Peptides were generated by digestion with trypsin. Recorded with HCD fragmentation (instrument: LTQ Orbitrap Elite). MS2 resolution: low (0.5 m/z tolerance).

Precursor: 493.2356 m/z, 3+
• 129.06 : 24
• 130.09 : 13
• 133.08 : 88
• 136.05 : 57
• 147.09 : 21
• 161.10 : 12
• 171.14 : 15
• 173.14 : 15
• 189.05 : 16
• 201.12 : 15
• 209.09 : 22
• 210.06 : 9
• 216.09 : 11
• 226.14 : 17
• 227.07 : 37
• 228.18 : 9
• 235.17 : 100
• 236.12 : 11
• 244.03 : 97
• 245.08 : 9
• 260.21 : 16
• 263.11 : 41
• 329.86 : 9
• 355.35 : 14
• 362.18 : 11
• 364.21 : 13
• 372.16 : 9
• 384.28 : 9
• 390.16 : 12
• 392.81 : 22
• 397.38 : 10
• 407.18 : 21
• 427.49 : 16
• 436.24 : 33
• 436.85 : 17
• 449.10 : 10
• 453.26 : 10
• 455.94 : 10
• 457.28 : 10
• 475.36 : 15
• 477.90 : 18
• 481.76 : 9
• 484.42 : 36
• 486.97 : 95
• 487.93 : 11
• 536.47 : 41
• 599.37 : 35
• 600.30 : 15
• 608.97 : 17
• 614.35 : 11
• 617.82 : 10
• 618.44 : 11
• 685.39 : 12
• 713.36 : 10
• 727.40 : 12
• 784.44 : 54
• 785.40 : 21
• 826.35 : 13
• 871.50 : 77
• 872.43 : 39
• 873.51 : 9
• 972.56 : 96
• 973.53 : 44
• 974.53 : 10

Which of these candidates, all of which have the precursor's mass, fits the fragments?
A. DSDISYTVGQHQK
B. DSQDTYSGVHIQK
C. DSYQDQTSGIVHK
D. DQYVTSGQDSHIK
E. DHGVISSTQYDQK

D, namely DQYVTSGQDSHIK. Matched fragment ions of the b and y series: 1 for A, 3 for B, 2 for C, 17 for D and 3 for E.

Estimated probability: 0.99
Peaks accounted for: immonium Y 136.05, y1 147.09, a2 216.09, b2-H2O 226.14, b2-NH3 227.07, b2 244.03, y2 260.21, y6(2+) 364.21, b3-NH3 390.16, y7(2+) 392.81, y3 397.38, b3 407.18, y8(2+) 436.24, y4 484.42, y9(2+) 486.97, y10(2+) 536.47, y5 599.37, y5 isotope 600.30, y11(2+) 617.82, y6 727.40, y7 784.44, y7 isotope 785.40, y8 871.50, y8 isotope 872.43, y9 972.56, y9 isotope 973.53